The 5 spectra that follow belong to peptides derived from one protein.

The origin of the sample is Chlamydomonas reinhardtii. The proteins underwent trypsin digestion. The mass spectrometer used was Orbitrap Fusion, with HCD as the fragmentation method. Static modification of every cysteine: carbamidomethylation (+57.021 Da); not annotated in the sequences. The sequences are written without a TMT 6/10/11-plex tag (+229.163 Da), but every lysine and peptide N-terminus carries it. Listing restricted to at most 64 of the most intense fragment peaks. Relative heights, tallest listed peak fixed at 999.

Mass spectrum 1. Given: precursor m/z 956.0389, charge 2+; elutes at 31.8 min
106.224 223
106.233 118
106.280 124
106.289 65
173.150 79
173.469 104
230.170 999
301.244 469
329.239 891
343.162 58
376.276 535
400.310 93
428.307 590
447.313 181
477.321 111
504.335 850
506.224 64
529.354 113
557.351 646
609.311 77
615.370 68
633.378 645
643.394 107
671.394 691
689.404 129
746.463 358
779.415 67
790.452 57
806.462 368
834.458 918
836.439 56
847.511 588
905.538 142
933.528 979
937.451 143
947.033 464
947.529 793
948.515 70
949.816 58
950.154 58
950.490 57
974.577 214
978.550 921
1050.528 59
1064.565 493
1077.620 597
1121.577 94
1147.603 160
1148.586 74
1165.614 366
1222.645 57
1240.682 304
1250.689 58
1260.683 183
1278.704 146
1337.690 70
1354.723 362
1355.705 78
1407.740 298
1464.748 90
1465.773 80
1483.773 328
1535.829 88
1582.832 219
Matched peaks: 376.276 is y1 +K, 447.313 is y2 +A, 504.335 is y3 +G, 633.378 is y4 +E, 746.463 is y5 +I, 847.511 is y6 +T, 978.550 is y7 +M, 1077.620 is y8 +V, 1240.682 is y9 +Y, 1354.723 is y10 +N, 1483.773 is y11 +E, 1582.832 is y12 +V, 329.239 is b1 +V, 428.307 is b2 +V, 557.351 is b3 +E, 671.394 is b4 +N, 834.458 is b5 +Y, 933.528 is b6 +V, 1064.565 is b7 +M, 1165.614 is b8 +T, 1278.704 is b9 +I, 1407.740 is b10 +E, 615.370 is y4-H2O, 1337.690 is y10-NH3, 1147.603 is b8-H2O, 1148.586 is b8-NH3, 1260.683 is b9-H2O, 301.244 is a1, 400.310 is a2, 529.354 is a3, 643.394 is a4, 806.462 is a5, 947.033 is p-H2O++, 947.529 is p-NH3++, 343.162 is internal-VEN, 506.224 is internal-VENY, 230.170 is whole tag
Likeliest peptide: VVENYVMTIEGAK, near certain, 99%

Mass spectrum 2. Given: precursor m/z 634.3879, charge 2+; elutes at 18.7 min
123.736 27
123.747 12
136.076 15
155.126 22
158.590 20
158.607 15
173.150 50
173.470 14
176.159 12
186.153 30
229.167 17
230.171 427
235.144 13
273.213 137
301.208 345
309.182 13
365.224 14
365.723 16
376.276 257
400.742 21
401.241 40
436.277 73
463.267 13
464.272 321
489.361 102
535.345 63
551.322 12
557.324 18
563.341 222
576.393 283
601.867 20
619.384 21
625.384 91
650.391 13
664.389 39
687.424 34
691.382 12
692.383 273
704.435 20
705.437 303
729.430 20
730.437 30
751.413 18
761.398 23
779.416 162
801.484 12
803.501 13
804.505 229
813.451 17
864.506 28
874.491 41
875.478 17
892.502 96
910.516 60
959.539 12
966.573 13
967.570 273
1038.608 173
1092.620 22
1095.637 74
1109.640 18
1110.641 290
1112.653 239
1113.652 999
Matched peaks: 376.276 is y1 +K, 489.361 is y2 +L, 576.393 is y3 +S, 705.437 is y4 +E, 804.505 is y5 +V, 967.570 is y6 +Y, 301.208 is b1 +A, 464.272 is b2 +Y, 563.341 is b3 +V, 692.383 is b4 +E, 779.416 is b5 +S, 892.502 is b6 +L, 687.424 is y4-H2O, 874.491 is b6-H2O, 273.213 is a1, 436.277 is a2, 535.345 is a3, 664.389 is a4, 864.506 is a6, 625.384 is p-H2O++, 136.076 is Imm-Y, 230.171 is whole tag
Likeliest peptide: AYVESLK, near certain, 99%

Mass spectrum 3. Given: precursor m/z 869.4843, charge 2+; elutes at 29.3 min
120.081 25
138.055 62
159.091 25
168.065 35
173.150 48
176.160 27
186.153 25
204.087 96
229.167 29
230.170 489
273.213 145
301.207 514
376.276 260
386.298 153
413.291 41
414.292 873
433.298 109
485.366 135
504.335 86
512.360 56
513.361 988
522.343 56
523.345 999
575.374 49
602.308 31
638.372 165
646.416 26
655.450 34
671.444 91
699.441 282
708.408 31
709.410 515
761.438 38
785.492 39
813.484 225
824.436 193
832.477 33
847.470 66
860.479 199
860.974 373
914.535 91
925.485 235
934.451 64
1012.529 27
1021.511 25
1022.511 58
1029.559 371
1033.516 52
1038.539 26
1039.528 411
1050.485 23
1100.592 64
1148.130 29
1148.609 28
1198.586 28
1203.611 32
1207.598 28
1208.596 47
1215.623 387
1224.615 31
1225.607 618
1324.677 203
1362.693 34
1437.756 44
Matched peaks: 376.276 is y1 +K, 523.345 is y2 +F, 638.372 is y3 +D, 709.410 is y4 +A, 824.436 is y5 +D, 925.485 is y6 +T, 1039.528 is y7 +N, 1225.607 is y8 +W, 1324.677 is y9 +V, 1437.756 is y10 +L, 301.207 is b1 +A, 414.292 is b2 +L, 513.361 is b3 +V, 699.441 is b4 +W, 813.484 is b5 +N, 914.535 is b6 +T, 1029.559 is b7 +D, 1100.592 is b8 +A, 1215.623 is b9 +D, 1362.693 is b10 +F, 1021.511 is y7-H2O, 1022.511 is y7-NH3, 1207.598 is y8-H2O, 1012.529 is b7-NH3, 1198.586 is b9-NH3, 273.213 is a1, 386.298 is a2, 485.366 is a3, 671.444 is a4, 785.492 is a5, 860.479 is p-H2O++, 860.974 is p-NH3++, 120.081 is Imm-F, 159.091 is Imm-W, 230.170 is whole tag
Likeliest peptide: ALVWNTDADFK, near certain, 99%

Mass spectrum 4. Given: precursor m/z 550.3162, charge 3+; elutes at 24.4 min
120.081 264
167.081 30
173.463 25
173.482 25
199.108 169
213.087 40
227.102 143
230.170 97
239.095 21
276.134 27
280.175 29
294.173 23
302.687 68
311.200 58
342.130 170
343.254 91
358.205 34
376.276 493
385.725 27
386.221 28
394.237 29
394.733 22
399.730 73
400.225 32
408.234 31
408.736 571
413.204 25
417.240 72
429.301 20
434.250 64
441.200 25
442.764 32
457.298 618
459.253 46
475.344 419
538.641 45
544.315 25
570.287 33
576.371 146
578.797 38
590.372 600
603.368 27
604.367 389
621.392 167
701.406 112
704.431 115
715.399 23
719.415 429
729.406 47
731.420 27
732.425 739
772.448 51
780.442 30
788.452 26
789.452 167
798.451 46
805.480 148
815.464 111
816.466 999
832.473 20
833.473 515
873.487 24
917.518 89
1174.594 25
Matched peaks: 376.276 is y1 +K, 475.344 is y2 +V, 590.372 is y3 +D, 719.415 is y4 +E, 816.466 is y5 +P, 408.736 is y5++, 917.518 is y6 +T, 343.254 is b1 +L, 457.298 is b2 +N, 604.367 is b3 +F, 732.425 is b4 +Q, 833.473 is b5 +T, 1174.594 is b8 +PED, 701.406 is y4-H2O, 798.451 is y5-H2O, 399.730 is y5-H2O++, 400.225 is y5-NH3++, 715.399 is b4-NH3, 815.464 is b5-H2O, 429.301 is a2, 576.371 is a3, 704.431 is a4, 805.480 is a5, 544.315 is p-H2O+++, 199.108 is internal-TP, 227.102 is internal-PE, 276.134 is internal-FQ, 342.130 is internal-PED, 441.200 is internal-PEDV, 120.081 is Imm-F, 230.170 is whole tag
Likeliest peptide: LNFQTPEDVK, near certain, 99%

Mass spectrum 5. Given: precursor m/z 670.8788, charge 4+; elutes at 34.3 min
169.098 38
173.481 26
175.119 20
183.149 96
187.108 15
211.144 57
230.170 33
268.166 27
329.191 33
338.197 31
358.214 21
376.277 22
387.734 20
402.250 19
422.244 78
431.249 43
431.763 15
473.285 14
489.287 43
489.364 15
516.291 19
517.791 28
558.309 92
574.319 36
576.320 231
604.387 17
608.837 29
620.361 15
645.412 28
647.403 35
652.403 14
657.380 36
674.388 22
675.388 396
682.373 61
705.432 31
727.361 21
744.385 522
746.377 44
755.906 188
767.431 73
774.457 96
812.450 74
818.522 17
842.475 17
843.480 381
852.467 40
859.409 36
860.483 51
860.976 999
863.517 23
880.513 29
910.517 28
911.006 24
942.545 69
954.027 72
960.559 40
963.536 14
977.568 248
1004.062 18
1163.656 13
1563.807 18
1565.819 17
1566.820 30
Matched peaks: 175.119 is y1 +R, 516.291 is y4 +NIN, 744.385 is y6 +PM, 859.409 is y7 +D, 608.837 is y8++ +K, 682.373 is y9++ +F, 755.906 is y10++ +F, 812.450 is y11++ +I, 860.976 is y12++ +P, 574.319 is y12+++, 910.517 is y13++ +V, 954.027 is y14++ +S, 489.287 is b3 +ATS, 576.320 is b4 +S, 675.388 is b5 +V, 774.457 is b6 +V, 960.559 is b8 +SV, 727.361 is y6-NH3, 852.467 is y12-NH3++, 558.309 is b4-H2O, 657.380 is b5-H2O, 843.480 is b7-H2O, 942.545 is b8-H2O, 169.098 is internal-SV-H2O, 183.149 is internal-PI-CO, 187.108 is internal-SV, 211.144 is internal-PI, 358.214 is internal-PIF, 620.361 is internal-FKD, 652.403 is internal-FFK, 767.431 is internal-FFKD, 977.568 is internal-PIFFKD, 230.170 is whole tag
Likeliest peptide: ATSSVVSVPIFFKDPMNINR, near certain, 99%

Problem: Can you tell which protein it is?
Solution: Flagellar associated protein (CHLRE_12g544450v5, A0A2K3D6N5).

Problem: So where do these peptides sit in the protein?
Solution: VVENYVMTIEGAK (320-332), LNFQTPEDVK (333-342), AYVESLK (343-349), ALVWNTDADFK (587-597), ATSSVVSVPIFFKDPMNINR (632-651).

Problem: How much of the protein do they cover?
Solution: 8%, that is 61 of 784 residues.